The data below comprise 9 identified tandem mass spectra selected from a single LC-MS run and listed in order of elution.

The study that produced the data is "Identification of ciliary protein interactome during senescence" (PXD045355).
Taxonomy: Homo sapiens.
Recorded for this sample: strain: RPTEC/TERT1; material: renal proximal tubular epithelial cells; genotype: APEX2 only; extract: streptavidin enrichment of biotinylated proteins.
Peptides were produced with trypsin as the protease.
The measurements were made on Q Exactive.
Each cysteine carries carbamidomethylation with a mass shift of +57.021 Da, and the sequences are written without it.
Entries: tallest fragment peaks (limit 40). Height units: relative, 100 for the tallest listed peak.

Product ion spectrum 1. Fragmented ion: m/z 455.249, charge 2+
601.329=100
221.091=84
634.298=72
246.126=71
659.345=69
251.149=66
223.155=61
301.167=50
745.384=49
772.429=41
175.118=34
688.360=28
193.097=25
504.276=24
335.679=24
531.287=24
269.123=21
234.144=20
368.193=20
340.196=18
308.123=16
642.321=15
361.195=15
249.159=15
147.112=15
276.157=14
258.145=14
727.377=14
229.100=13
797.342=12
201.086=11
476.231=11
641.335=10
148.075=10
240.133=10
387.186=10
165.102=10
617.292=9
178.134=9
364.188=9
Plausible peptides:
  HLQAAVDR: 99%
PTMs: none
Theoretical neutral mass: 908.4828 Da
Protein match: Protein bicaudal D homolog 2 (BICD2, Q8TD16)
Fragment assignments: 175.118 y1, 531.287 y5, 659.345 y6, 772.429 y7, 251.149 b2, 368.193 b7++, 641.335 y6-H2O, 642.321 y6-NH3, 361.195 b3-H2O, 223.155 a2
Looks chimeric with: YGSPGNVSK (2+), giving 147.112 y1, 221.091 b2, 234.144 y2, 308.123 b3, 504.276 y5, 601.329 y6, 688.360 y7, 745.384 y8

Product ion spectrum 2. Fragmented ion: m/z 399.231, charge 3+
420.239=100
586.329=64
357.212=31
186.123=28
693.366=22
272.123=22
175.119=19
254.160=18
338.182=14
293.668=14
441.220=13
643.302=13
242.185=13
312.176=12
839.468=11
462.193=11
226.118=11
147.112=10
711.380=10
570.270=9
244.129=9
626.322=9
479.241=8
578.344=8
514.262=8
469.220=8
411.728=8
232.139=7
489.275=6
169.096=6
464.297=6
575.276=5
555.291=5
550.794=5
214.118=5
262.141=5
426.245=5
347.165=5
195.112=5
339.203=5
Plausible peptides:
  IKDPRPLNDK: 99%
PTMs: none
Theoretical neutral mass: 1194.6721 Da
Protein match: Kinetochore protein NDC80 homolog (NDC80, O14777)
Fragment assignments: 147.112 y1, 262.141 y2, 489.275 y4, 586.329 y5, 293.668 y5++, 839.468 y7, 420.239 y7++, 242.185 b2, 357.212 b3, 244.129 y2-H2O, 411.728 y7-NH3++, 339.203 b3-H2O, 254.160 PR internal, 464.297 PRPL internal, 693.366 PRPLND internal

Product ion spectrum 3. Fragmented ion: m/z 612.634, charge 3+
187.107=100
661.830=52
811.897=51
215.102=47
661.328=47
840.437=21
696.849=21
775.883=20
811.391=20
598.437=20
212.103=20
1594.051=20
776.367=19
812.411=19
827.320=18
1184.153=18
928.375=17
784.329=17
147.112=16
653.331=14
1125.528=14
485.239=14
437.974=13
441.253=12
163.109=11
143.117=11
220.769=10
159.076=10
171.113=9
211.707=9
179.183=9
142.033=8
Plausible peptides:
  DVASAAPEKAENPAGHGSK: 90%
PTMs: none
Theoretical neutral mass: 1834.8810 Da
Protein match: Polymerase delta-interacting protein 2 (POLDIP2, Q9Y2S7)
Fragment assignments: 147.112 y1, 485.239 y5, 653.331 y7, 661.328 y13++, 696.849 y14++, 775.883 y16++, 811.391 y17++, 215.102 b2, 187.107 a2, 143.117 VA-CO internal, 159.076 AS internal, 171.113 VA internal, 212.103 NP internal, 661.830 y13++ isotope

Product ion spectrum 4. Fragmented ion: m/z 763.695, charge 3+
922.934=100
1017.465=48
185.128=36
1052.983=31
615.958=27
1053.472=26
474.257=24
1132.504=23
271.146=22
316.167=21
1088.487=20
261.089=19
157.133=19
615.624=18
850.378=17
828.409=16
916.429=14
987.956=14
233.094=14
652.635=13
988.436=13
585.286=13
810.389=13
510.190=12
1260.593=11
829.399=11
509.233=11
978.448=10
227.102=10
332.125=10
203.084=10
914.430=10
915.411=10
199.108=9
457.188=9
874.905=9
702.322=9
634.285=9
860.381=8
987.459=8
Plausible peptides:
  LAMEPEETKKDPASQCPTEK: 90%
PTMs: only the fixed ones
Theoretical neutral mass: 2288.0664 Da
Protein match: Transcription regulator protein BACH1 (BACH1, O14867)
Fragment assignments: 474.257 y4, 634.285 y5, 1017.465 y9, 509.233 y9++, 1132.504 y10, 1260.593 y11, 922.934 y16++, 987.459 y17++, 1052.983 y18++, 702.322 y18+++, 1088.487 y19++, 185.128 b2, 316.167 b3, 828.409 b15++, 914.430 y16-NH3++, 978.448 y17-H2O++, 157.133 a2, 199.108 PT internal, 203.084 AM internal, 227.102 EP internal, 233.094 ME-CO internal, 261.089 ME internal, 332.125 AME internal, 457.188 PEET internal, 585.286 PEETK internal, 987.956 y17++ isotope

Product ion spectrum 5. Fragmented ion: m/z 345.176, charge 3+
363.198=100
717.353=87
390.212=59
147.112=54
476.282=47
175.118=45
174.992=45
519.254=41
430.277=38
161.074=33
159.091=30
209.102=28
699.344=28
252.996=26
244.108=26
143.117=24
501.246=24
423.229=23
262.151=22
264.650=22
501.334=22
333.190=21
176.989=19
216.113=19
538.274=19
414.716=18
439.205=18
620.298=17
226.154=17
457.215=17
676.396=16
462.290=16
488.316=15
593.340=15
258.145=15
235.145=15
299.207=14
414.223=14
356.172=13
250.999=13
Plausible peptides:
  GMKPTEGWK: 99%
PTMs: none
Theoretical neutral mass: 1032.5063 Da
Protein match: Phostensin (PPP1R18, Q6NYC8)
Fragment assignments: 147.112 y1, 333.190 y2, 390.212 y3, 519.254 y4, 620.298 y5, 717.353 y6, 423.229 y7++, 501.246 y4-H2O, 699.344 y6-H2O, 414.716 y7-NH3++, 161.074 a2, 159.091 Imm-W

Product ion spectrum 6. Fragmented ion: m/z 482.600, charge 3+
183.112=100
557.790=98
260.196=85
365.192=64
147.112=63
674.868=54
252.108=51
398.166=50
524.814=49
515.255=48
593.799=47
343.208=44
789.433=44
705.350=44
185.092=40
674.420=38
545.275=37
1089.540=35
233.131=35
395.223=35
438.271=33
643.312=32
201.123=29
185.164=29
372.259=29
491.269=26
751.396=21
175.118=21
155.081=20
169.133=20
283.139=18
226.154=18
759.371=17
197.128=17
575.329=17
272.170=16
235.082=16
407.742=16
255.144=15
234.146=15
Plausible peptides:
  PGQDIRPIGHDIK: 90%
PTMs: none
Theoretical neutral mass: 1444.7787 Da
Fragment assignments: 147.112 y1, 260.196 y2, 524.814 y9++, 674.868 y12++, 155.081 b2, 283.139 b3, 398.166 b4, 593.799 b11++, 255.144 a3

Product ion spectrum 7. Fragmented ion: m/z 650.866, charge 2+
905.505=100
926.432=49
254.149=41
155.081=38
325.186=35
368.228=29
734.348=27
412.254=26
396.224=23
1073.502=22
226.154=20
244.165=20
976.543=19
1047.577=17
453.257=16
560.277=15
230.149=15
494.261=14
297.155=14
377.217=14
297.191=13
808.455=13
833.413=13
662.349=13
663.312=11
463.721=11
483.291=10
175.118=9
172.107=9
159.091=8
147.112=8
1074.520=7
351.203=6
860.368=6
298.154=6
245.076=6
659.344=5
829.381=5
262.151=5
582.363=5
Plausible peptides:
  PGVAAPPEVAPAPK: 90%
PTMs: none
Theoretical neutral mass: 1299.7187 Da
Fragment assignments: 147.112 y1, 244.165 y2, 412.254 y4, 483.291 y5, 582.363 y6, 808.455 y8, 905.505 y9, 453.257 y9++, 976.543 y10, 1047.577 y11, 155.081 b2, 254.149 b3, 325.186 b4, 396.224 b5, 297.191 y3-H2O, 226.154 a3, 368.228 a5, 494.261 PPEVA internal

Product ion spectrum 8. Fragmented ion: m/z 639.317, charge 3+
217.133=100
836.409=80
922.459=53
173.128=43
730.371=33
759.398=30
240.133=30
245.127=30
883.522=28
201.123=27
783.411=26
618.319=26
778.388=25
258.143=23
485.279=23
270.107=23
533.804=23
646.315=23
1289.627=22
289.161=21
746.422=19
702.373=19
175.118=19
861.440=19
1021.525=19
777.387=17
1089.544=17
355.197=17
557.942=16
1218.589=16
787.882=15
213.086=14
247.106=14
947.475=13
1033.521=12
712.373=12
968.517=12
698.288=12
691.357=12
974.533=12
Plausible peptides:
  PFPDGLAEDIDKGEVSAR: 90%
PTMs: none
Theoretical neutral mass: 1914.9323 Da
Fragment assignments: 175.118 y1, 618.319 y6, 746.422 y7, 861.440 y8, 974.533 y9, 1089.544 y10, 1218.589 y11, 1289.627 y12, 730.371 y14++, 787.882 y15++, 836.409 y16++, 557.942 y16+++, 245.127 b2, 217.133 a2, 213.086 PD internal, 240.133 VSA-H2O internal, 258.143 VSA internal, 270.107 PDG internal

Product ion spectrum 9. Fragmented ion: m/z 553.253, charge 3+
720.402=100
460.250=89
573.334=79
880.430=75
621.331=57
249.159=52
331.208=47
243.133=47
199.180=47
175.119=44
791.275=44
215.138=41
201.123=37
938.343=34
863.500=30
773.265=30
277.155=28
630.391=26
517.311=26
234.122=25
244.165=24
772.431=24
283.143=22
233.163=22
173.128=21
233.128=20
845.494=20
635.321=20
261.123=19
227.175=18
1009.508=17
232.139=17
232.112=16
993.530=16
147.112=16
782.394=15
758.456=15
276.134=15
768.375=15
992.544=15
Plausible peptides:
  CGHSDSFFFIEVGR: 99%
PTMs: only the fixed ones
Theoretical neutral mass: 1656.7355 Da
Protein match: Insulin receptor substrate 2 (IRS2, Q9Y4H2)
Fragment assignments: 175.119 y1, 232.139 y2, 331.208 y3, 460.250 y4, 573.334 y5, 720.402 y6, 791.275 b7, 938.343 b8, 773.265 b7-H2O